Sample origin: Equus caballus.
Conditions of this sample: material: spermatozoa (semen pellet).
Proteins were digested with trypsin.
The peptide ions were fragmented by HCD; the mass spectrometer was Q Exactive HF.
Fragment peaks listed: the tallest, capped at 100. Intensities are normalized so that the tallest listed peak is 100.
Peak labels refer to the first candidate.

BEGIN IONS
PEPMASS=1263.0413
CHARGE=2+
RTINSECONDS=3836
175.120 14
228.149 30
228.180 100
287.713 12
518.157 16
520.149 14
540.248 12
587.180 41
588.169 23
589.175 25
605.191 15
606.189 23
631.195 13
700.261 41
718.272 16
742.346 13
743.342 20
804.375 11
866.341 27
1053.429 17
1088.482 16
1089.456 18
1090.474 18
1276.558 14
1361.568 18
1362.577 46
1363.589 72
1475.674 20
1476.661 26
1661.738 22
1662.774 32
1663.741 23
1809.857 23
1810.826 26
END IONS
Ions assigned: 175.120 y1, 518.157 b5, 540.248 y4, 587.180 b6-18, 605.191 b6, 700.261 b7-18, 718.272 b7, 742.346 y6, 1088.482 y9, 1090.474 y18^2, 1361.568 y11
Rank 1: C(+39.99)TTDGSLFWISWC(+57.02)SVTTSYDR
Probability: 0.35
Competing matches: none
Precursor neutral mass: 2524.068 Da